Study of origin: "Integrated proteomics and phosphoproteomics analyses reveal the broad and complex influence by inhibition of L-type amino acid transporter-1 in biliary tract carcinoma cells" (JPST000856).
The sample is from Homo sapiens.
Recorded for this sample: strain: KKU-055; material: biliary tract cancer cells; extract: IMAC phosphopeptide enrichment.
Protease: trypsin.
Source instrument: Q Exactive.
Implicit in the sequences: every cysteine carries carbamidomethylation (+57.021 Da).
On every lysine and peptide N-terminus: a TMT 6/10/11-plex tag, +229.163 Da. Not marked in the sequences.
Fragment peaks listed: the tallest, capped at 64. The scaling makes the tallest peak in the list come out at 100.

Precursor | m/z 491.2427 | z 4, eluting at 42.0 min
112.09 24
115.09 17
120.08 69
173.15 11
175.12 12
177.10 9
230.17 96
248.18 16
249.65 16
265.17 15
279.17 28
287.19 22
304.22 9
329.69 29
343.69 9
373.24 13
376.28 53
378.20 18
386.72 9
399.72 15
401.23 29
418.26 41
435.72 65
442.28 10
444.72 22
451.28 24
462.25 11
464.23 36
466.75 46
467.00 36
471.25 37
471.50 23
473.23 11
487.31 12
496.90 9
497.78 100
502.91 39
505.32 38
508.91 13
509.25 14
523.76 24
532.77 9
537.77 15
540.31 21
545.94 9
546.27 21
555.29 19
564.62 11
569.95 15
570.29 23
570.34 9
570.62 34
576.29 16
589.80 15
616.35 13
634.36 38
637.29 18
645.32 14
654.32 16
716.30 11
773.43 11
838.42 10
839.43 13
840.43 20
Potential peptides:
- GNRES(+79.97)DGFREEK: 99%
Mass error: +0.4 ppm; Intensity explained: 56%; Protein match: Bcl-2-associated transcription factor 1 (BCLAF1, Q9NYF8); Neutral mass: 1960.942 Da
Matched peaks:
112.09 24 imm(R-NH3)
115.09 17 ?
120.08 69 imm(F)
173.15 11 ?
175.12 12 ?
177.10 9 ?
230.17 96 cleaved tag
248.18 16 ?
249.65 16 ?
265.17 15 ?
279.17 28 b3 2+
287.19 22 b1
304.22 9 ?
329.69 29 ?
343.69 9 b4 2+
373.24 13 a2
376.28 53 y1
378.20 18 b5-H3PO4 2+
386.72 9 ?
399.72 15 ?
401.23 29 b2
418.26 41 ?
435.72 65 b6-H3PO4 2+
442.28 10 ?
444.72 22 ?
451.28 24 ?
462.25 11 ?
464.23 36 b7-H3PO4 2+
466.75 46 p-H3PO4 4+
467.00 36 p-H3PO4 4+ isotope
471.25 37 ?
471.50 23 ?
473.23 11 ?
487.31 12 y2-H2O
496.90 9 ?
497.78 100 y6 2+
502.91 39 ?
505.32 38 y2
508.91 13 ?
509.25 14 ?
523.76 24 ?
532.77 9 ?
537.77 15 b8-H3PO4 2+
540.31 21 b3-NH3
545.94 9 ?
546.27 21 ?
555.29 19 y7 2+
564.62 11 ?
569.95 15 ?
570.29 23 ?
570.34 9 ?
570.62 34 ?
576.29 16 ?
589.80 15 y8-H3PO4 2+
616.35 13 y3-H2O
634.36 38 y3
637.29 18 ?
645.32 14 ?
654.32 16 y9-H3PO4 2+
716.30 11 ?
773.43 11 y4-NH3
838.42 10 ?
839.43 13 ?
840.43 20 ?